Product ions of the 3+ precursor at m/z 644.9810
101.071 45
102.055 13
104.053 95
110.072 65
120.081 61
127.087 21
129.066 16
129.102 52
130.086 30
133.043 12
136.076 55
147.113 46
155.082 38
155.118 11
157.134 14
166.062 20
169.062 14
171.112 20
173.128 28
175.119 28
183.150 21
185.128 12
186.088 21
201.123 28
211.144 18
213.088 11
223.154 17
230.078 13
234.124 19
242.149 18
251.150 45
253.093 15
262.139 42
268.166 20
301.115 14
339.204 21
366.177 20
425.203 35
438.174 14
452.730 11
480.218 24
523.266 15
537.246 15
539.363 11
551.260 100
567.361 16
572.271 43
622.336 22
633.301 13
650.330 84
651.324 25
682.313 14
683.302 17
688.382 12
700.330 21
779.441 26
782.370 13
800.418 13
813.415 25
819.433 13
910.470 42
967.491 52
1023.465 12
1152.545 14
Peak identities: 147.113: y1; 262.139: y2; 425.203: y3; 572.271: y4; 700.330: y5; 813.415: y6; 910.470: y7; 967.491: y8; 251.150: b2; 366.177: b3; 480.218: b4; 551.260: b5; 650.330: b6; 1023.465: b10; 129.102: y1-H2O; 130.086: y1-NH3; 682.313: y5-H2O; 683.302: y5-NH3; 633.301: b6-NH3; 223.154: a2; 523.266: a5; 127.087: int GP-CO; 155.082: int GP; 171.112: int AV; 183.150: int PL-CO; 186.088: int NA; 211.144: int PL; 230.078: int DN; 242.149: int LQ; 253.093: int HD; 268.166: int GPL; 301.115: int DNA; 339.204: int PLQ; 438.174: int HDNA; 101.071: imm(Q); 104.053: imm(M); 110.072: imm(H); 120.081: imm(F); 136.076: imm(Y)
Ranked matches:
1) LHDNAVMGQGPLQFYDK [99%]
Modifications: none
Calculated monoisotopic mass: 1931.9200 Da
Mass error: +0.6 ppm
Share of listed intensity explained: 76%
Cleavages seen: 13 of 16
Taxon: Bordetella bronchiseptica
Measured neutral mass: 1931.921 Da
Order taken from the database: L1-H2, M7-Q9

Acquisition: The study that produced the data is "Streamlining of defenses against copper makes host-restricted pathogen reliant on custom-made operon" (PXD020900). The analysed material came from Bordetella bronchiseptica. Digestion enzyme: trypsin. The data come from Q Exactive.